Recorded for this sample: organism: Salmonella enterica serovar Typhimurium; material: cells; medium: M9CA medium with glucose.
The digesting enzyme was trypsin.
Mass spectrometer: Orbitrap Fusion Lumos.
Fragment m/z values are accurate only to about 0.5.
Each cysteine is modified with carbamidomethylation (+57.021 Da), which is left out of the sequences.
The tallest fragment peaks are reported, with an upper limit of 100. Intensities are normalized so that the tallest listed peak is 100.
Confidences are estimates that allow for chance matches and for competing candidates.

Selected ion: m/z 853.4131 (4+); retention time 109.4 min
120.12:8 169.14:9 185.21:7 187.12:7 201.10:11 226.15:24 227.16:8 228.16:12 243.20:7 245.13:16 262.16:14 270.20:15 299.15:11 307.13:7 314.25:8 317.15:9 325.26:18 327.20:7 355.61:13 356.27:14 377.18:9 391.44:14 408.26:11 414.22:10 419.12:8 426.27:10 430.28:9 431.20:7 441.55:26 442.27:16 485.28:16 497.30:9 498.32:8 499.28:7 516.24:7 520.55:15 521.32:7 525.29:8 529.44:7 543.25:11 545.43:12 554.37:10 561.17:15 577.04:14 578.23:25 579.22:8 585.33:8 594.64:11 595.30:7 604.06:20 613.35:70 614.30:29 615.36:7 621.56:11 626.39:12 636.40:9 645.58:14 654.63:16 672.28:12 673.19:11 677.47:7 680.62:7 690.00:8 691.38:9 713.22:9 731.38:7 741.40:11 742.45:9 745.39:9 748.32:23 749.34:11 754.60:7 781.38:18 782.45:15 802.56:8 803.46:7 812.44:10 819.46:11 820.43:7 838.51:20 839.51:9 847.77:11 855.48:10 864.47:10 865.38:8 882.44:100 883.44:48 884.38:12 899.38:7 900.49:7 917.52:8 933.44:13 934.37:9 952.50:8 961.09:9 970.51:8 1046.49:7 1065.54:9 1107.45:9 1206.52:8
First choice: RAAGEQPATPQVTAEDASASLAELLNAGLGGSDNE (0.99)
Monoisotopic mass: 3409.6233 Da
Share of listed intensity explained: 51%
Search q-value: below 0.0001
Precursor neutral mass: 3409.623 Da
Annotation:
* 262.16 = y2 +NE
* 377.18 = y3 +D
* 578.23 = y6 +GGS
* 691.38 = y7 +L
* 748.32 = y8 +G
* 819.46 = y9 +A
* 933.44 = y10 +N
* 1046.49 = y11 +L
* 228.16 = b2 +RA
* 299.15 = b3 +A
* 356.27 = b4 +G
* 485.28 = b5 +E
* 243.20 = b5++
* 613.35 = b6 +Q
* 307.13 = b6++
* 781.38 = b8 +PA
* 391.44 = b8++
* 882.44 = b9 +T
* 554.37 = b11++ +PQ
* 1206.52 = b12 +V
* 604.06 = b12++
* 654.63 = b13++ +T
* 690.00 = b14++ +A
* 754.60 = b15++ +E
* 847.77 = b17++ +DA
* 245.13 = y2-NH3
* 561.17 = y6-NH3
* 731.38 = y8-NH3
* 595.30 = b6-H2O
* 864.47 = b9-H2O
* 917.52 = b19-H2O++
* 961.09 = b20-H2O++
* 585.33 = a6
* 579.22 = y6 iso1
* 614.30 = b6 iso1
* 749.34 = y8 iso1
* 820.43 = y9 iso1
* 883.44 = b9 iso1
* 934.37 = y10 iso1